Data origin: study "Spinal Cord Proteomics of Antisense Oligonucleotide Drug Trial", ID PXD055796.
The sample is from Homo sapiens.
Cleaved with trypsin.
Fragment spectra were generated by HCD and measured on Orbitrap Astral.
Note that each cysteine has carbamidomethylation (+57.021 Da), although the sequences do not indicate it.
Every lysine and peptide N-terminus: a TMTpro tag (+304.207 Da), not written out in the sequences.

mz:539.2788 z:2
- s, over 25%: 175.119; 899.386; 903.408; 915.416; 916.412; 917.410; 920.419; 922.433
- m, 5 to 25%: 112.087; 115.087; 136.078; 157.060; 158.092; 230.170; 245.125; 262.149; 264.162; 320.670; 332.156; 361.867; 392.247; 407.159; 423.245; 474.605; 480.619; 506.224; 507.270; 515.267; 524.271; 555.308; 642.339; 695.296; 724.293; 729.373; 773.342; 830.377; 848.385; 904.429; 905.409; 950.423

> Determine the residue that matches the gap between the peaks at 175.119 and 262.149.
Difference 87.030, in line with serine (S) (residue mass 87.032).

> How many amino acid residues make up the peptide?
Its length is 7 residues.

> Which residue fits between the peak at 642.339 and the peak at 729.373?
The observed gap, 87.034, agrees with the residue mass of serine (S), 87.032.

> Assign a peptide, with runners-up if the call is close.
SYSSSSR, probability 99%

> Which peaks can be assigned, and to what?
112.087 imm(R-NH3) | 136.078 imm(Y) | 158.092 y1-NH3 | 175.119 y1 | 245.125 y2-NH3 | 262.149 y2 | 332.156 y3-NH3 | 392.247 b1 | 506.224 y5-NH3 | 555.308 b2 | 642.339 b3 | 729.373 b4